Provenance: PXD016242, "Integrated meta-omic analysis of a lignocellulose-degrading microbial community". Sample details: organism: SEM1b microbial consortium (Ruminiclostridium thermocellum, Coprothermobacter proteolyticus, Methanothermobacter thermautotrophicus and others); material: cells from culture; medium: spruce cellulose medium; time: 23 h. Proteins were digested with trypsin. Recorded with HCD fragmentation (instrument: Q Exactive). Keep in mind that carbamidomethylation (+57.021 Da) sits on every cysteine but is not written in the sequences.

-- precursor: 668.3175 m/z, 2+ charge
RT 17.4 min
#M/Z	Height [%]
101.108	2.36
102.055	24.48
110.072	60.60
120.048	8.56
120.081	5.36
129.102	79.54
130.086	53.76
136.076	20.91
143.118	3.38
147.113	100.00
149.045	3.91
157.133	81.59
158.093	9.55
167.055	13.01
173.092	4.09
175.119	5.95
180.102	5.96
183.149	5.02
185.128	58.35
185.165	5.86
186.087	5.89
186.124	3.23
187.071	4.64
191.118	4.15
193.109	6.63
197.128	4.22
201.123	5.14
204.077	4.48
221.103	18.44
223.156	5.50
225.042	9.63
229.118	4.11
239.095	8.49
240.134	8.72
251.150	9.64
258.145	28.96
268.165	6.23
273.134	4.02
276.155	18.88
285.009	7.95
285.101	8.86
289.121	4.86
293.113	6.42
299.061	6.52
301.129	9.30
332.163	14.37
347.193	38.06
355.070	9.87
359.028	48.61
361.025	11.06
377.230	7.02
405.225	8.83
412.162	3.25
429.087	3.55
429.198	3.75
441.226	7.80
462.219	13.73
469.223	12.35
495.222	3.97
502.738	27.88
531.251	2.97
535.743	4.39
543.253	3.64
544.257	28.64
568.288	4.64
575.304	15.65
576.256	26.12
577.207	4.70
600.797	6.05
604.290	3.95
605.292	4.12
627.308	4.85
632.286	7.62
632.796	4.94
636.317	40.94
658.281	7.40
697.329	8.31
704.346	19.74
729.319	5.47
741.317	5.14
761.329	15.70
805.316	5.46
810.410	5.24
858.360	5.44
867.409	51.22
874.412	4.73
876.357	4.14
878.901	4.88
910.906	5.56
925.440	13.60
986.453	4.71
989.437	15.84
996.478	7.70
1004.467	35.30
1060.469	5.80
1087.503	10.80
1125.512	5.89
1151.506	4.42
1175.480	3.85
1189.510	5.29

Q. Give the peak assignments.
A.
| m/z | ion |
|---|---|
| 147.113 | y1 +K |
| 276.155 | y2 +E |
| 347.193 | y3 +A |
| 462.219 | y4 +D |
| 575.304 | y5 +I |
| 704.346 | y6 +E |
| 867.409 | y7 +Y |
| 1004.467 | y8 +H |
| 502.738 | y8^2 |
| 1151.506 | y9 +M(ox) |
| 576.256 | y9^2 |
| 632.796 | y10^2 +L |
| 185.128 | b2 +AL |
| 332.163 | b3 +M(ox) |
| 469.223 | b4 +H |
| 632.286 | b5 +Y |
| 761.329 | b6 +E |
| 874.412 | b7 +I |
| 989.437 | b8 +D |
| 495.222 | b8^2 |
| 1060.469 | b9 +A |
| 1189.510 | b10 +E |
| 129.102 | y1-18 |
| 130.086 | y1-17 |
| 258.145 | y2-18 |
| 986.453 | y8-18 |
| 1087.503 | y9-64 |
| 544.257 | y9-64^2 |
| 600.797 | y10-64^2 |
| 268.165 | b3-64 |
| 405.225 | b4-64 |
| 568.288 | b5-64 |
| 697.329 | b6-64 |
| 810.410 | b7-64 |
| 925.440 | b8-64 |
| 996.478 | b9-64 |
| 157.133 | a2 |
| 441.226 | a4 |
| 604.290 | a5 |
| 636.317 | precursor-64^2 |
| 187.071 | internal-DA |
| 201.123 | internal-ID-28 |
| 229.118 | internal-ID |
| 273.134 | internal-HY-28 |
| 285.101 | internal-M(ox)H |
| 293.113 | internal-YE |
| 301.129 | internal-HY |
| 429.198 | internal-EIDA |
| 543.253 | internal-HYEI |
| 577.207 | internal-M(ox)HYE |
| 101.108 | immonium K |
| 102.055 | immonium E |
| 110.072 | immonium H |
| 136.076 | immonium Y |

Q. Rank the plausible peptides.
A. ALM(ox)HYEIDAEK
Reliability: secure, 99%

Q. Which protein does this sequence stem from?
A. NADH dehydrogenase (Quinone) (Cthe_0341, A3DCA0, Acetivibrio thermocellus), residues 537 to 547.

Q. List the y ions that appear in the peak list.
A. y1, y2, y3, y4, y5, y6, y7, y8, y9 and y10.

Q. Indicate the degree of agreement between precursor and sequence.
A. With a calculated m/z of 668.3161, the error comes to +2.1 ppm.

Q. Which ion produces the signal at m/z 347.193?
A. The peak at m/z 347.193 is assigned to y3, which represents the last 3 residues (AEK), charge 1+.